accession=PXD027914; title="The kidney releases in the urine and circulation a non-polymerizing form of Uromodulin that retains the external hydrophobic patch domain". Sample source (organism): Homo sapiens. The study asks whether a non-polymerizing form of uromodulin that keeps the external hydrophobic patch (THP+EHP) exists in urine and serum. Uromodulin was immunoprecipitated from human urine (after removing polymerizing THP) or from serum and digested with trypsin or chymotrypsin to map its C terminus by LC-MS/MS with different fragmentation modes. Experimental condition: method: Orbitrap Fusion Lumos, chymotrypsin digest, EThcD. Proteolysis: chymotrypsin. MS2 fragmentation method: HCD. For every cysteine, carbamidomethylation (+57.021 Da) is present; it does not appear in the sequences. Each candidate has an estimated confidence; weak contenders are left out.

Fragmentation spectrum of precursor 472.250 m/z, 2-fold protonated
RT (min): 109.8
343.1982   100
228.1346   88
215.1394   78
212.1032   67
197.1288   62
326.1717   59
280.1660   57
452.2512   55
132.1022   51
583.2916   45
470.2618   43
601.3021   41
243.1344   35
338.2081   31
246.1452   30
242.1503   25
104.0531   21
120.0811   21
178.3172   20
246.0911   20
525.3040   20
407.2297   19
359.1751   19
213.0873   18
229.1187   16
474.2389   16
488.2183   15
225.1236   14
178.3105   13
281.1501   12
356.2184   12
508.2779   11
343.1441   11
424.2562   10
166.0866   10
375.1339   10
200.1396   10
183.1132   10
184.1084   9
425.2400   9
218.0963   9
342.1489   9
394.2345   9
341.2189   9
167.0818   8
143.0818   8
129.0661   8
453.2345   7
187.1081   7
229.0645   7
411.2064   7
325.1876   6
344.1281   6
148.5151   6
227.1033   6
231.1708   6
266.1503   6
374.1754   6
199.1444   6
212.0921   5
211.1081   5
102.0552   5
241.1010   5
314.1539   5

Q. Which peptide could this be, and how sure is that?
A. EILNMPNL (0.99)

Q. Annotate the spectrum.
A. {"102.06": "a_1", "104.05": "imm M", "132.10": "y_1", "184.11": "internal PN-CO", "212.10": "internal PN", "215.14": "a_2", "218.10": "internal NM-CO", "225.12": "b_2-H2O", "228.13": "y_2-H2O", "229.12": "y_2-NH3", "243.13": "b_2", "246.09": "internal NM", "246.15": "y_2", "325.19": "y_3-H2O", "326.17": "y_3-NH3", "338.21": "b_3-H2O", "341.22": "internal ILN", "343.14": "internal NMP", "343.20": "y_3", "356.22": "b_3", "359.18": "internal LNM", "452.25": "b_4-H2O", "453.23": "b_4-NH3", "470.26": "b_4", "474.24": "y_4", "583.29": "b_5-H2O", "601.30": "b_5"}

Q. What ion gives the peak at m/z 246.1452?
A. The ion y_2 accounts for m/z 246.1452: the last 2 residues (NL), charge 1+.

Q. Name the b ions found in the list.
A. b2, b3, b4 and b5.

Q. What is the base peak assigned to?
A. Ion: y_3. m/z: 343.1982. Corresponds to the last 3 residues (PNL), charge 1+.